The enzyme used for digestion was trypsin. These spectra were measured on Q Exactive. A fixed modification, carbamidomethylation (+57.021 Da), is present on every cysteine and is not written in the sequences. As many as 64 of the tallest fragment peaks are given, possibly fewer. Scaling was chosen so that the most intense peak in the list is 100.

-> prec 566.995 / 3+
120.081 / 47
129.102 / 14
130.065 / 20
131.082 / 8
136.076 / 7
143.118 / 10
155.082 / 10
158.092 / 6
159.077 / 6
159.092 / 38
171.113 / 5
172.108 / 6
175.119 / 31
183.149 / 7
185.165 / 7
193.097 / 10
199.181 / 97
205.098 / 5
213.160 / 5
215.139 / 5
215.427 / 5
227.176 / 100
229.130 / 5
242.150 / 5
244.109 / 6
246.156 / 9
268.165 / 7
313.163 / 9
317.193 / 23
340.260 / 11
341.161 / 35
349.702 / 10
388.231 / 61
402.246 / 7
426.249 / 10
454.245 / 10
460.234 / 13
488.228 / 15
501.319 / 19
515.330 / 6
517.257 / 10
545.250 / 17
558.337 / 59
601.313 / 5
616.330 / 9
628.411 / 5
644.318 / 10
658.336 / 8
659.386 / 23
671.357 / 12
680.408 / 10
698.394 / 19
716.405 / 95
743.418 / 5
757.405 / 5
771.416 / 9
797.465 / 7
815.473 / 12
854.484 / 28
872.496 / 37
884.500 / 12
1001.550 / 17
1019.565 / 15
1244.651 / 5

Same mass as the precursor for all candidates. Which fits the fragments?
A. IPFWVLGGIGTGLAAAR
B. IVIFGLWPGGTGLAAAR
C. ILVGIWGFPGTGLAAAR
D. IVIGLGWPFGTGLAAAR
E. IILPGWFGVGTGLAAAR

It's E: IILPGWFGVGTGLAAAR.

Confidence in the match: high, 99%
Assignments:
* 175.119 = y1
* 246.156 = y2
* 317.193 = y3
* 388.231 = y4
* 501.319 = y5
* 558.337 = y6
* 659.386 = y7
* 716.405 = y8
* 815.473 = y9
* 872.496 = y10
* 1019.565 = y11
* 227.176 = b2
* 340.260 = b3
* 680.408 = b6
* 884.500 = b8
* 158.092 = y1-17
* 229.130 = y2-17
* 698.394 = y8-18
* 349.702 = y8-18^2
* 797.465 = y9-18
* 854.484 = y10-18
* 1001.550 = y11-18
* 1244.651 = y13-18
* 671.357 = y14-18^2
* 199.181 = a2
* 131.082 = GT-28 internal
* 143.118 = GL-28 internal
* 155.082 = PG internal
* 159.077 = GT internal
* 171.113 = GL internal
* 205.098 = FG internal
* 242.150 = GLA internal
* 244.109 = GW internal
* 268.165 = LPG internal
* 341.161 = PGW internal
* 454.245 = LPGW internal
* 488.228 = PGWF internal
* 545.250 = PGWFG internal
* 644.318 = PGWFGV internal
* 120.081 = imm F
* 159.092 = imm W